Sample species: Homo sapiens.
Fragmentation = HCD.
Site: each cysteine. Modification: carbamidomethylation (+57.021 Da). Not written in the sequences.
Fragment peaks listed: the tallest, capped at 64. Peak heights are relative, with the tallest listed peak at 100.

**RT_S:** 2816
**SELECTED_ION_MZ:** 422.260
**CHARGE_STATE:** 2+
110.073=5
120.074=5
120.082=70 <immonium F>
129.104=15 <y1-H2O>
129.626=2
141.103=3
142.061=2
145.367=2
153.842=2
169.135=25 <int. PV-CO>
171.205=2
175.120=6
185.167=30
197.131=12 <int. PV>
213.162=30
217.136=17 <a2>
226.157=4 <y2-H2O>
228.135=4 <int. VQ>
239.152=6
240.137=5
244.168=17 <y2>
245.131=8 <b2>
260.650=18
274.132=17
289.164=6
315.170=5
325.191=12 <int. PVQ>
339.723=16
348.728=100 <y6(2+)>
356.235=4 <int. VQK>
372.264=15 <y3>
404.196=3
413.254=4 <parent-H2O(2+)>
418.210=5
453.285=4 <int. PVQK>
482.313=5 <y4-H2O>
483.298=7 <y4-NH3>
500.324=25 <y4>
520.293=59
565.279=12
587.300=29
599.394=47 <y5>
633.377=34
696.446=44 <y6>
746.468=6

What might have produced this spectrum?
FPVQKPK
ID confidence: secure, 99%

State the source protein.
Proline-rich acidic protein 1 (PRAP1, Q96NZ9), residues 63 to 69.

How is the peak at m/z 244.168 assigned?
The annotation at m/z 244.168 is y2, which stands for the last 2 residues (PK), charge 1+.